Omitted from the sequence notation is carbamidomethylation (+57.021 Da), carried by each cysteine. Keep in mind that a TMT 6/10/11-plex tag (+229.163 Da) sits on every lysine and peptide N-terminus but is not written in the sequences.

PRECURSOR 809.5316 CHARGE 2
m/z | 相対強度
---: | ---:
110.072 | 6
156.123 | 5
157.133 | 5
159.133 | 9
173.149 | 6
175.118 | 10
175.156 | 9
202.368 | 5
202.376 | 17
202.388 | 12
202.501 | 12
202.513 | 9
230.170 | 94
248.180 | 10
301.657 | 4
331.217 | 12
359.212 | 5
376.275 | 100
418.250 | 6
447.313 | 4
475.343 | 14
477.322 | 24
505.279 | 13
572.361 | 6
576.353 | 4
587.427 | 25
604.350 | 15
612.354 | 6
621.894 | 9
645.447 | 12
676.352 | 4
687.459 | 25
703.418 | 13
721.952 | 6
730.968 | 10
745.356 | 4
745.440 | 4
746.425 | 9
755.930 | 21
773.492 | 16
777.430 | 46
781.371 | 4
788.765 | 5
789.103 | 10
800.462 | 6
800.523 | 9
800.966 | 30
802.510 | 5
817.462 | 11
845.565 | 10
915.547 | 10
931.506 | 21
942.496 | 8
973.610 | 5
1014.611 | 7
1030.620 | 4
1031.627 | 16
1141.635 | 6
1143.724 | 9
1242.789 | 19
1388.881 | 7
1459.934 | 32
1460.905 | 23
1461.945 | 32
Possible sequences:
- KGESLGLVK 0.99
Modified residues: only the fixed ones | Precursor error: +3.3 ppm | Intensity explained: 38% | Cleavages seen: 6 of 8 | Organism: Oceanidesulfovibrio marinus | Observed mass: 1617.049 Da | Residues whose order the peaks leave open: G2-E3, S4-L5
Fragment matches: 376.275 y1, 230.170 cleaved tag, 587.427 b1, 1242.789 b8, 773.492 b3, 1031.627 y8, 475.343 y2, 645.447 y4, 845.565 y6, 800.523 p-H2O++, 621.894 b8++, 1014.611 y8-NH3, 572.361 b7++, 973.610 b5, 1030.620 b6

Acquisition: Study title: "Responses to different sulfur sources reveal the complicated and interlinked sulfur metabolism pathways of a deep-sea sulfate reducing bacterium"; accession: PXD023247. Biological source: Oceanidesulfovibrio marinus. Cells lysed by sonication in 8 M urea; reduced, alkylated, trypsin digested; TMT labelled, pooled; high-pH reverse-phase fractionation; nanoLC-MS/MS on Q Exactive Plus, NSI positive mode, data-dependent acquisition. Recorded for this sample: run type: fraction series; strain: CS1; material: cells. Digestion enzyme: trypsin. Instrument used: Q Exactive Plus. Fragmentation used: HCD.